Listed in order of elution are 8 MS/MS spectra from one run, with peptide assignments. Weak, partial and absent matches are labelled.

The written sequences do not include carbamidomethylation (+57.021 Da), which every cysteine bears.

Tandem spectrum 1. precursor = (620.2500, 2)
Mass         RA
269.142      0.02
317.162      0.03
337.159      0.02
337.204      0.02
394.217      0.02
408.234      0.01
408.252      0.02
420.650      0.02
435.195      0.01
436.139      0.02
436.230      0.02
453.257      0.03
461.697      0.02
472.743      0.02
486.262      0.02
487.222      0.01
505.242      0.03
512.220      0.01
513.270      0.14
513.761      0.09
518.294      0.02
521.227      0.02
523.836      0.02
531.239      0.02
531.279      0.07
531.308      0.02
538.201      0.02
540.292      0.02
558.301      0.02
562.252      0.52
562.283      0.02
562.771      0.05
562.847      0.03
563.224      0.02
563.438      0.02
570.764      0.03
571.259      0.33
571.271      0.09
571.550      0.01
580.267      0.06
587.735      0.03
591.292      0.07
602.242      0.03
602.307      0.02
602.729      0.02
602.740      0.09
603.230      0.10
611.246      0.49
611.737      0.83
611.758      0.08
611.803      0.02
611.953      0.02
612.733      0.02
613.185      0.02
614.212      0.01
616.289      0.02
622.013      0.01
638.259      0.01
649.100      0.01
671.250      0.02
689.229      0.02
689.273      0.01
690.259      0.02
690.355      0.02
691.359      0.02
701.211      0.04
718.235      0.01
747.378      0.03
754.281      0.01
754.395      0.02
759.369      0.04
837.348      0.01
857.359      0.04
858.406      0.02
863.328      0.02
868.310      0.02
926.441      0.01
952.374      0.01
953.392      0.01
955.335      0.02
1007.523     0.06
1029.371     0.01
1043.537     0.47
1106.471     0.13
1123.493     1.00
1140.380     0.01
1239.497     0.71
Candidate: QRS[+79.9663]VSPYS[+79.9663]R [tentative, 45%]; or QRS[+79.9663]VS[+79.9663]PYSR [tentative, 45%]
Positional isomers that this scan does not fully resolve.
Protein: Cyclin-dependent kinase 12 (CDK12, Q9NYV4)
Taxon: Homo sapiens
Identified fragments (top candidate): 602.242 = y4, 689.273 = y5 +S, 955.335 = y7 +S[+79.9663]V, 638.259 = b5, 591.292 = y5-98, 671.250 = y5-18, 690.355 = y6-98, 857.359 = y7-98, 453.257 = b4-98, 540.292 = b5-98, 571.259 = precursor-98^2, 611.246 = precursor-18^2, 611.737 = precursor-17^2, 1239.497 = precursor

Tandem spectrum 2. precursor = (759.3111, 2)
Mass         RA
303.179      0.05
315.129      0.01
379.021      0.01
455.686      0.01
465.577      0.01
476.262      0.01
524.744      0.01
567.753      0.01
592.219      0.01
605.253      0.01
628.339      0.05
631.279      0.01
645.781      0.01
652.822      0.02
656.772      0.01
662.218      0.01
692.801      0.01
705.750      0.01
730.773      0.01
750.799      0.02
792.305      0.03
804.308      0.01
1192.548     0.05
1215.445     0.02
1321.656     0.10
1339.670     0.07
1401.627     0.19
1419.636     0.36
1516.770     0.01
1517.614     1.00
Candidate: ASS[+79.9663]SGPRS[+79.9663]PLDQR [leaning, 65%]; or AS[+79.9663]SSGPRS[+79.9663]PLDQR [doubtful, 15%]; or ASSS[+79.9663]GPRS[+79.9663]PLDQR [doubtful, 5%]
Positional isomers that this scan does not fully resolve.
Protein: Chromodomain-helicase-DNA-binding protein 1 (CHD1, O14646)
Taxon: Homo sapiens
Identified fragments (top candidate): 303.179 = y2 +QR, 628.339 = y5 +PLD, 524.744 = y8^2 +PRS[+79.9663], 1192.548 = y10 +SG, 1215.445 = b11, 631.279 = y11-98^2, 315.129 = b4-98, 792.305 = b8-98, 750.799 = precursor-17^2, 1517.614 = precursor

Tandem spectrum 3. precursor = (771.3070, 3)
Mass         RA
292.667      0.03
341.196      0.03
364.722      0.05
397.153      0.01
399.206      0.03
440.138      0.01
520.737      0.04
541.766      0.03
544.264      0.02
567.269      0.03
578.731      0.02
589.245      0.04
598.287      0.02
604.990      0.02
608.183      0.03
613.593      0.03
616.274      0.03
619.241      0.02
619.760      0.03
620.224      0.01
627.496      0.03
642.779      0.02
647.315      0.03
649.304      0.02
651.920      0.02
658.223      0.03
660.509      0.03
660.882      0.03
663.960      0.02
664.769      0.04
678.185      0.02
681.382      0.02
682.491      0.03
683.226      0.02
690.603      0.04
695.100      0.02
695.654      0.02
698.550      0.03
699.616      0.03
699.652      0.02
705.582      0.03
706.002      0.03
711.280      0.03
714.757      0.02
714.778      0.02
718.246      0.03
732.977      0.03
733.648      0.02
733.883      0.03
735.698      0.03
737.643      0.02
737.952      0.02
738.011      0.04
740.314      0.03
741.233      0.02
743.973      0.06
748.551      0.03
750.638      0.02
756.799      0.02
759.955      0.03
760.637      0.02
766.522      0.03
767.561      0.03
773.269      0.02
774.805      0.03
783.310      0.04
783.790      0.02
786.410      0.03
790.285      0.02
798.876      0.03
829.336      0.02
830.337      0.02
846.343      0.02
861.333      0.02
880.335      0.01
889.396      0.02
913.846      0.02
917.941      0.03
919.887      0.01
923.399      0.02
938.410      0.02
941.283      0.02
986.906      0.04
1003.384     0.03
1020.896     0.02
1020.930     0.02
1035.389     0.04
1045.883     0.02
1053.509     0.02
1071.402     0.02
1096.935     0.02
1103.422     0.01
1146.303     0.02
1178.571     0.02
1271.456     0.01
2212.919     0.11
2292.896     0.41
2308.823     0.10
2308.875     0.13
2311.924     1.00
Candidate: ELDQDM[+15.9949]VT[+79.9663]EDEDDPGSHKR [fairly confident, 90%]
Modifications: oxidation on M6 and phosphorylation on T8
Theoretical neutral mass: 2310.8948 Da
Protein: Bromodomain adjacent to zinc finger domain protein 1A (BAZ1A, Q9NRL2)
Taxon: Homo sapiens
Identified fragments: 292.667 = y5^2, 681.382 = y6 +P, 341.196 = y6^2, 520.737 = y9^2 +EDD, 642.779 = y11^2 +ED, 913.846 = y15^2, 1035.389 = y17^2 +DQ, 829.336 = b7-18, 830.337 = b7-17

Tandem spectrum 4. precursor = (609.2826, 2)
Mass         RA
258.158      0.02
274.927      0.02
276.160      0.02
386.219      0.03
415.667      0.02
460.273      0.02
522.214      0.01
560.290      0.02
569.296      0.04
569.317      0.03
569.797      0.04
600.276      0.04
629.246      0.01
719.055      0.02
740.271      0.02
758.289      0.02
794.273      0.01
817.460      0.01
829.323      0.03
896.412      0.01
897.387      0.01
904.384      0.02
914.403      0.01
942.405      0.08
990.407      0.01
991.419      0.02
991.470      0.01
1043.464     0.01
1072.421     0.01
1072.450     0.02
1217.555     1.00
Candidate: RASAY[+79.9663]EALEK [confident, 99%]
Modifications: phosphorylation on Y5
Theoretical neutral mass: 1216.5489 Da
Protein: Mitochondrial import receptor subunit TOM34 (TOMM34, Q15785)
Taxon: Homo sapiens
Identified fragments: 276.160 = y2 +EK, 460.273 = y4 +AL, 990.407 = y8, 386.219 = b4, 629.246 = b5 +Y[+79.9663], 758.289 = b6 +E, 829.323 = b7 +A, 942.405 = b8 +L, 1043.464 = y9-18, 740.271 = b6-18, 560.290 = precursor-98^2, 600.276 = precursor-18^2, 1217.555 = precursor

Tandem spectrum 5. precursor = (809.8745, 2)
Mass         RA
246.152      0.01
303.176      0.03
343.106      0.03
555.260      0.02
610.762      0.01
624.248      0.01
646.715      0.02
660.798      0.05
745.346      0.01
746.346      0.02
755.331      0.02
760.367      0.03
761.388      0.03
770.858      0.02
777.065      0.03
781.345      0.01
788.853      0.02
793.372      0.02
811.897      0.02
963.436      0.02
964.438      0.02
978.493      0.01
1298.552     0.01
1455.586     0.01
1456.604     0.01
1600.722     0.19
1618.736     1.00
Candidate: EAVVY[+79.9663]LAHTHDGAR [fairly confident, 90%]
Modifications: phosphorylation on Y5
Theoretical neutral mass: 1617.7301 Da
Protein: Pumilio homolog 3 (PUM3, Q15397)
Taxon: Homo sapiens
Identified fragments: 246.152 = y2 +AR, 303.176 = y3 +G, 555.260 = y5 +HD, 793.372 = y7 +HT, 610.762 = y10^2 +Y[+79.9663]LA, 745.346 = y13^2 +AVV, 755.331 = b6, 963.436 = b8 +AH, 624.248 = b5-18, 1298.552 = b11-18, 1618.736 = precursor, 964.438 = b8 isotope

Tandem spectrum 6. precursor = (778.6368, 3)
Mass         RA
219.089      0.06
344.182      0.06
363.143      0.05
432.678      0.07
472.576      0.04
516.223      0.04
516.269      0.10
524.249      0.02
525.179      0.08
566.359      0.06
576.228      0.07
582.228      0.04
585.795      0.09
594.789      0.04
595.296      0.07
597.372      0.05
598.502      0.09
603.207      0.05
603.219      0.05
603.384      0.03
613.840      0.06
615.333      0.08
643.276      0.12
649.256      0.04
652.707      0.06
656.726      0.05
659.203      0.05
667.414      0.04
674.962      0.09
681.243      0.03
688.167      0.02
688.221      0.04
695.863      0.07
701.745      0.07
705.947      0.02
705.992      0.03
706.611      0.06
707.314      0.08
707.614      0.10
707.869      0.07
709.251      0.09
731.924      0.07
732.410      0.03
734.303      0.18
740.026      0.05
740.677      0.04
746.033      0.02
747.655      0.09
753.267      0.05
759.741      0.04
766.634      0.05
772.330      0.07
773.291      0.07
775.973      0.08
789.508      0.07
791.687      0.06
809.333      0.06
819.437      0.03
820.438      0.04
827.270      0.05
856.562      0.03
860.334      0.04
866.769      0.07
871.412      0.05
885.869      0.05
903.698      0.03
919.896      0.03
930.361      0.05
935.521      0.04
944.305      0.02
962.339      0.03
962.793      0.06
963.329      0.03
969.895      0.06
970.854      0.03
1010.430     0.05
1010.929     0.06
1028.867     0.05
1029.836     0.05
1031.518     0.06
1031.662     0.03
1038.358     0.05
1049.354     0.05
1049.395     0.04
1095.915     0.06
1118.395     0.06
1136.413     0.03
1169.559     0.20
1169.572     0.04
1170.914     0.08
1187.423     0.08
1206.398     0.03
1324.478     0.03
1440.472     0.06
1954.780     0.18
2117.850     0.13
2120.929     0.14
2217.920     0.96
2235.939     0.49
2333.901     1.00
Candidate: DTYS[+79.9663]DRSGSSS[+79.9663]PDSEITELK [doubtful, 30%]; or DTY[+79.9663]SDRSGSSS[+79.9663]PDSEITELK [doubtful, 20%]; or DTYSDRS[+79.9663]GSSS[+79.9663]PDSEITELK [doubtful, 10%]; or DTYS[+79.9663]DRSGSS[+79.9663]SPDSEITELK [doubtful, 10%]
Positional isomers that this scan does not fully resolve.
Identified fragments (top candidate): 732.410 = y6, 819.437 = y7 +S, 1031.518 = y9 +PD, 516.269 = y9^2, 643.276 = y11^2 +SS[+79.9663], 1954.780 = y17, 2117.850 = y18 +Y, 706.611 = y18^3, 962.339 = b8, 1049.354 = b9 +S, 525.179 = b9^2, 885.869 = y16-17^2, 1010.430 = y18-98^2, 2120.929 = y19-98, 944.305 = b8-18, 432.678 = b8-98^2, 1118.395 = b10-18, 603.207 = b11-98^2, 709.251 = b13-98^2, 1028.867 = b18-18^2, 2333.901 = precursor, 1010.929 = y18-98^2 isotope

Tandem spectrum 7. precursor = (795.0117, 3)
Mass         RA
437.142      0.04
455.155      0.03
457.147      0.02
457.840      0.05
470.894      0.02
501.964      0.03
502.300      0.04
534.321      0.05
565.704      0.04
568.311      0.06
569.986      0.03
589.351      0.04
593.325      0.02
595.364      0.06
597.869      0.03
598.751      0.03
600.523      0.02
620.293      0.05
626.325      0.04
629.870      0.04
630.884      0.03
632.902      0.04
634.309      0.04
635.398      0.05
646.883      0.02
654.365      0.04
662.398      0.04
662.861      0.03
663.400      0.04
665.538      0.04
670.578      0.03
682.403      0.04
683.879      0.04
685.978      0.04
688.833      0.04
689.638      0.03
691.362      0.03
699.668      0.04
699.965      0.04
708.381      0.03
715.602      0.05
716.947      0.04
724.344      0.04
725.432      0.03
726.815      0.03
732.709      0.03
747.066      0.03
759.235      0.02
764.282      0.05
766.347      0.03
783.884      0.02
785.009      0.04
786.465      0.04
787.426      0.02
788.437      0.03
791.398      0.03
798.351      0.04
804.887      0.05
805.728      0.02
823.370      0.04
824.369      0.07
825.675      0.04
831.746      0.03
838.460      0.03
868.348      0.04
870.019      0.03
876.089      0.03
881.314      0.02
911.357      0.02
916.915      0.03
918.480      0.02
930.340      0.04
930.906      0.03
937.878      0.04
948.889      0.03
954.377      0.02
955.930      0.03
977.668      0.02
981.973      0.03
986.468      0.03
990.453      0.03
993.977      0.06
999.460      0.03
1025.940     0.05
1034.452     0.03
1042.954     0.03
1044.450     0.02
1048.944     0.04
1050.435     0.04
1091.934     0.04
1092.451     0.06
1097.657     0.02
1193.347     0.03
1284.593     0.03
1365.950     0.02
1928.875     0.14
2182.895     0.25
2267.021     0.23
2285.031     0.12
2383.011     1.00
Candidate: SISS[+79.9663]PSVS[+79.9663]SETMDKPVDLSTR [doubtful, 20%]; or SISS[+79.9663]PSVSSET[+79.9663]MDKPVDLSTR [doubtful, 20%]; or SISS[+79.9663]PSVSS[+79.9663]ETMDKPVDLSTR [doubtful, 15%]
Positional isomers that this scan does not fully resolve.
Identified fragments (top candidate): 787.426 = y7, 823.370 = y14^2, 1928.875 = y17 +PSV, 2182.895 = y19 +SS[+79.9663], 1091.934 = y19^2, 455.155 = b4, 954.377 = b17^2, 955.930 = y17-18^2, 999.460 = y18-98^2, 1042.954 = y19-98^2, 437.142 = b4-18, 798.351 = b15-98^2, 2383.011 = precursor

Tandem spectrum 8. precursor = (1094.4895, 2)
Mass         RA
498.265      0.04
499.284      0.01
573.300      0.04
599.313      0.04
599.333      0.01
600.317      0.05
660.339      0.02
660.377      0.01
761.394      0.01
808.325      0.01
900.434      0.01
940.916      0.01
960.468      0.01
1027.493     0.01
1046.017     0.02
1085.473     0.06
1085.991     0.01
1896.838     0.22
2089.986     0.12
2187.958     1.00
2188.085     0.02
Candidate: YQPLASTAS[+79.9663]DNDFVTPEPR [tentative, 45%]; or YQPLAST[+79.9663]ASDNDFVTPEPR [doubtful, 35%]
Positional isomers that this scan does not fully resolve.
Protein: Condensin complex subunit 1 (NCAPD2, Q15021)
Taxon: Homo sapiens
Identified fragments (top candidate): 498.265 = y4, 599.313 = y5 +T, 960.468 = y8 +DFV, 808.325 = y14^2, 1896.838 = y17 +PLA, 573.300 = b5, 660.339 = b6 +S, 761.394 = b7 +T, 1085.473 = precursor-18^2, 1085.991 = precursor-17^2, 2187.958 = precursor

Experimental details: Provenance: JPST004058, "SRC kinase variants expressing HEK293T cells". Sample organism: Homo sapiens. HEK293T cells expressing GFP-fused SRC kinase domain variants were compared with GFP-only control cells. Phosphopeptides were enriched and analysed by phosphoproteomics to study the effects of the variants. Conditions of this sample: strain: HEK293T; material: cell lysate; extract: TiO2 phosphopeptide enrichment. Protease for the digest: trypsin.